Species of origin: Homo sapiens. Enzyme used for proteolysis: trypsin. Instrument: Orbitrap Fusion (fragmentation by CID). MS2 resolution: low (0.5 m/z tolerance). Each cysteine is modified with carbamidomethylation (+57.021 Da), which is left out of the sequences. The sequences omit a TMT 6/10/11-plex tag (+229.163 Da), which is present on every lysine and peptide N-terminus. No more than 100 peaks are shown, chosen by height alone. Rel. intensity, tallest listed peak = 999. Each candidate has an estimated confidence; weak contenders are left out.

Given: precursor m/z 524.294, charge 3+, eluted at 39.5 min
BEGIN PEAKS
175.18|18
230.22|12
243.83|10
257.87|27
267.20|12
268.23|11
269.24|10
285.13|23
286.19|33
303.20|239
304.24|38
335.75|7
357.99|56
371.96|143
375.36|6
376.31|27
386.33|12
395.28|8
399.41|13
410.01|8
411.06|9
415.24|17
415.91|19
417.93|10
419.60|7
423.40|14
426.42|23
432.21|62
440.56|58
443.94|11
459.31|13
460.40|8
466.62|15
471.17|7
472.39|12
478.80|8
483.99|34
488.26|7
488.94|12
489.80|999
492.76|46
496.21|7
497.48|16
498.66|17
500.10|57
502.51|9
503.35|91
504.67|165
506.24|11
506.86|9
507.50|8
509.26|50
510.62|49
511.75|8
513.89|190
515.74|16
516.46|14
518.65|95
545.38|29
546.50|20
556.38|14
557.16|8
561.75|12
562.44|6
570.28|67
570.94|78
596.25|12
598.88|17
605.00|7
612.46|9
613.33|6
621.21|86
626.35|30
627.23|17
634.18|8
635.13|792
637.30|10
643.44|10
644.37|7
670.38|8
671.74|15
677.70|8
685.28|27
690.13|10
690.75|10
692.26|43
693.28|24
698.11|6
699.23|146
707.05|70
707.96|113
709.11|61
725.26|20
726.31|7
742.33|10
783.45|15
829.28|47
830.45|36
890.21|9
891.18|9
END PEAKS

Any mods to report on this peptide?
No.

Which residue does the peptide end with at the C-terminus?
Arginine, R.

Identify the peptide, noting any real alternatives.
{"QRVEHFLEQR": "99%"}

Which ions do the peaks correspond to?
303.20 [y2]; 432.21 [y3]; 545.38 [y4]; 692.26 [y5]; 829.28 [y6]; 357.99 [b1]; 371.96 [b4²⁺]; 513.89 [b6²⁺]; 570.28 [b7²⁺]; 635.13 [b8²⁺]; 699.23 [b9²⁺]; 285.13 [y2-H2O]; 504.67 [b6-H2O²⁺]; 693.28 [y5+i]

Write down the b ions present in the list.
b1, b4, b6, b7, b8 and b9.

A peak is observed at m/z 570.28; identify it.
At m/z 570.28 the ion is b7²⁺, which denotes the first 7 residues (QRVEHFL), charge 2+.